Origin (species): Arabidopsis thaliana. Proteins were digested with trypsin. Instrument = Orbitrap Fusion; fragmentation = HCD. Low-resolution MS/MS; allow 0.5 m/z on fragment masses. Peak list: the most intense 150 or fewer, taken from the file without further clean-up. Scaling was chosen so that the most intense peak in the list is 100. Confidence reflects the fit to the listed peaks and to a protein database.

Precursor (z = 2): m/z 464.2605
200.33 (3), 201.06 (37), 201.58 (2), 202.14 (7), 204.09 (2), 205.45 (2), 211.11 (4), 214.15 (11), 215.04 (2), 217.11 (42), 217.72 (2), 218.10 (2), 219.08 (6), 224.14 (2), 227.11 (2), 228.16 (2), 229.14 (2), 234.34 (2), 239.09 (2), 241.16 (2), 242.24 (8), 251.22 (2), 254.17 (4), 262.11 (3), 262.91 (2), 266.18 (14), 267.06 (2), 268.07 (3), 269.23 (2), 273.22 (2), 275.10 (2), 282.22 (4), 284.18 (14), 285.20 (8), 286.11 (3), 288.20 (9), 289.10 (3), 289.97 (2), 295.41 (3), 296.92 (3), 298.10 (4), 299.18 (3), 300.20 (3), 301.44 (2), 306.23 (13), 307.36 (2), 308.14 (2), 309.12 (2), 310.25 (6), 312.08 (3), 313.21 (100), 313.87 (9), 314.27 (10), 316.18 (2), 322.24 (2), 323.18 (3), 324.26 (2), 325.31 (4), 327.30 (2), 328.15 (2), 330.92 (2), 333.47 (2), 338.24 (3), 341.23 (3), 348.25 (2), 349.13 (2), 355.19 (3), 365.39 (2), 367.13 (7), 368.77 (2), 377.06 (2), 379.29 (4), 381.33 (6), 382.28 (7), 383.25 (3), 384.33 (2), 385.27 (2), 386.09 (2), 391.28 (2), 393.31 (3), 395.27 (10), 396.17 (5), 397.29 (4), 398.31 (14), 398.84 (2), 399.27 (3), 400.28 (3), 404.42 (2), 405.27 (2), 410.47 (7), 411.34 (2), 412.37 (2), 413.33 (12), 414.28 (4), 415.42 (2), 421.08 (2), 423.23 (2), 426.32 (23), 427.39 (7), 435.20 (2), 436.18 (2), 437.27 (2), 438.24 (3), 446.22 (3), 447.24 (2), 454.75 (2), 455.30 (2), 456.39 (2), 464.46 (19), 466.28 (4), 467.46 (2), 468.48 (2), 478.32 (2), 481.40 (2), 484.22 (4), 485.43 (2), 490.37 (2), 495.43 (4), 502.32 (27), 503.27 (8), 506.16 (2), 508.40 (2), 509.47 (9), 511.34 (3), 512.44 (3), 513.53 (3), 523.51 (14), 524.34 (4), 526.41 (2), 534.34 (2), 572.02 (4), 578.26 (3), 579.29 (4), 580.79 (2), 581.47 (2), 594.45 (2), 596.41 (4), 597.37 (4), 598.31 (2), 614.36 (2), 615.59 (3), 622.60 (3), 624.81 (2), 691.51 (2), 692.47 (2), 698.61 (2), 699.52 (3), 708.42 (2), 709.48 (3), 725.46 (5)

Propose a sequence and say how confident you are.
IAQIPVSEA, 0.95

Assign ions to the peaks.
y2: 219.08
y3: 306.23
y5: 502.32
b3: 313.21
b4: 426.32
b5: 523.51
b7: 709.48
y2-H2O: 201.06
y3-H2O: 288.20
y7-H2O: 725.46
a4: 398.31
b4+i: 427.39
y5+i: 503.27
b5+i: 524.34

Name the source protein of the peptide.
ATP synthase subunit alpha, chloroplastic (atpA, P56757), residues 95 to 103.

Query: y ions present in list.
y2, y3 and y5.